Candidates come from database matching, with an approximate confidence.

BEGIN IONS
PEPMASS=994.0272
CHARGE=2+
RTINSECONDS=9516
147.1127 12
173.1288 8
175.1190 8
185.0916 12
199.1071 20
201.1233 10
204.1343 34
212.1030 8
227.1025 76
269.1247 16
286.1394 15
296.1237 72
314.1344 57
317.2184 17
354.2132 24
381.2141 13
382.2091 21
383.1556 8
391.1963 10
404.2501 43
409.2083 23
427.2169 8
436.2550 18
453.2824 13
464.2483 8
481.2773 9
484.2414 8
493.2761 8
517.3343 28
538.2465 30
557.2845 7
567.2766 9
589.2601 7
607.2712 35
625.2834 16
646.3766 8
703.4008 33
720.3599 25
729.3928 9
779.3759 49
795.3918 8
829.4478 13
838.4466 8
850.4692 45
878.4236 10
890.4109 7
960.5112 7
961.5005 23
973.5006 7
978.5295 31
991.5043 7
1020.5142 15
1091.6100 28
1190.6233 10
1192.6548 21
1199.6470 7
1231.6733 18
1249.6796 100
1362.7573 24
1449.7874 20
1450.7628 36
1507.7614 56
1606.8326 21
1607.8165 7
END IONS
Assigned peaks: {"147.1127": "y1", "204.1343": "y2", "317.2184": "y3", "404.2501": "y4", "517.3343": "y5", "646.3766": "y6", "703.4008": "y7", "850.4692": "y8", "978.5295": "y9", "1091.6100": "y10", "1192.6548": "y11", "1249.6796": "y12", "1362.7573": "y13", "1449.7874": "y14", "838.4466": "y16++", "409.2083": "b4", "538.2465": "b5", "625.2834": "b6", "795.3918": "b8", "960.5112": "y9-H2O", "961.5005": "y9-NH3", "1231.6733": "y12-H2O", "829.4478": "y16-H2O++", "391.1963": "b4-H2O", "607.2712": "b6-H2O", "720.3599": "b7-H2O", "878.4236": "b9-H2O", "991.5043": "b10-H2O", "381.2141": "a4", "173.1288": "int LS-CO", "185.0916": "int SP", "199.1071": "int PE-CO", "201.1233": "int LS", "227.1025": "int PE", "296.1237": "int SPE-H2O", "314.1344": "int SPE", "427.2169": "int LSPE", "484.2414": "int PESLG"}
Top hit: [Gln->pyro-Glu]-QLSPESLGTLQFGELSLGK
P(correct): 99%
Other candidates: n/a
PTMs: cyclisation to pyroglutamate on the N-terminus; Calculated monoisotopic mass: 1986.0310 Da; Error: +4.5 ppm; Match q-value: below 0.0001; From protein: Microtubule-associated protein 1A (Map1a, Q9QYR6); Residues: 1203-1221; Species: Mus musculus; Measured neutral mass: 1986.040 Da

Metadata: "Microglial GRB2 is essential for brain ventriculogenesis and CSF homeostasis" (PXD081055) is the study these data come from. Sampled organism(s): Mus musculus. Sample conditions: material: whole brain; genotype: wild type (Grb2 fl/fl control). The digestion used trypsin. Measured on Q Exactive Plus (HCD).